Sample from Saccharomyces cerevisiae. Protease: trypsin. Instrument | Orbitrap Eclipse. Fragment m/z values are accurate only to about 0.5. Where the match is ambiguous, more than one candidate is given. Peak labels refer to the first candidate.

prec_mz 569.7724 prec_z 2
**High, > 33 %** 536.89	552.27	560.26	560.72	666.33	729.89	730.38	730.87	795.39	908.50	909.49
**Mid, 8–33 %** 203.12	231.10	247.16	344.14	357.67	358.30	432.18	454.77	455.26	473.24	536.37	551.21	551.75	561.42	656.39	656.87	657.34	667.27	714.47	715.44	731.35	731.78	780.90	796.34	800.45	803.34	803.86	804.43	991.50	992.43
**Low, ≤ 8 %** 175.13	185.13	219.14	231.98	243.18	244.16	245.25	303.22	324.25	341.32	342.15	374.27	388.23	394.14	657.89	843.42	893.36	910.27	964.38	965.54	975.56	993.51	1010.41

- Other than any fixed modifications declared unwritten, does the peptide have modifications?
  No reportable modification.

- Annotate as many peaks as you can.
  {"908.50": "y7", "795.39": "y6", "560.72": "parent-H2O 2+", "666.33": "y5", "909.49": "y7 iso1", "560.26": "b5", "231.10": "b2", "473.24": "b4", "454.77": "y7 2+", "796.34": "y6 iso1", "455.26": "b4-H2O", "203.12": "a2", "667.27": "y5 iso1", "344.14": "b3", "432.18": "y3", "964.38": "b8", "303.22": "y2", "965.54": "b8 iso1", "175.13": "y1"}

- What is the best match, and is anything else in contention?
  TEIESFEQR (99%)